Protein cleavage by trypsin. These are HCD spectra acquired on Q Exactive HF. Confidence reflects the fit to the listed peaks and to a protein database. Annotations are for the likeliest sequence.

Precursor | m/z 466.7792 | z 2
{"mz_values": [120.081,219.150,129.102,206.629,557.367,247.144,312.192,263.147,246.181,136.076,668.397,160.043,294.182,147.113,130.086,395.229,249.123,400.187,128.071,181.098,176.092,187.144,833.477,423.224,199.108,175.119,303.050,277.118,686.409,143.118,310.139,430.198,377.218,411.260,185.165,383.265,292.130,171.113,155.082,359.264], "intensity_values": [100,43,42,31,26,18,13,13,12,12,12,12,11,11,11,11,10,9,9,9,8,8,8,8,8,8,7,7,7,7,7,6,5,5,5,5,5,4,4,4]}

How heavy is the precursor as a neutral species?
Result 931.544 Da; calc: (m/z − 1.00728) × 2.

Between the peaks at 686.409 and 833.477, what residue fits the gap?
The gap comes to 147.068. The residue that fits is phenylalanine (F), residue mass 147.068.

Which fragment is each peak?
  120.081 imm(F)
  129.102 y1-18
  130.086 y1-17
  147.113 y1
  171.113 internal-PT-28
  181.098 internal-PT-18
  199.108 internal-PT
  219.150 a2
  246.181 y2
  247.144 b2
  249.123 internal-FE-28
  277.118 internal-FE
  294.182 internal-PTI-18
  312.192 internal-PTI
  359.264 y3
  411.260 internal-PTIV
  557.367 y5
  668.397 y6-18
  686.409 y6
  833.477 y7

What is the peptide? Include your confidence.
VFEPTIVK, near certain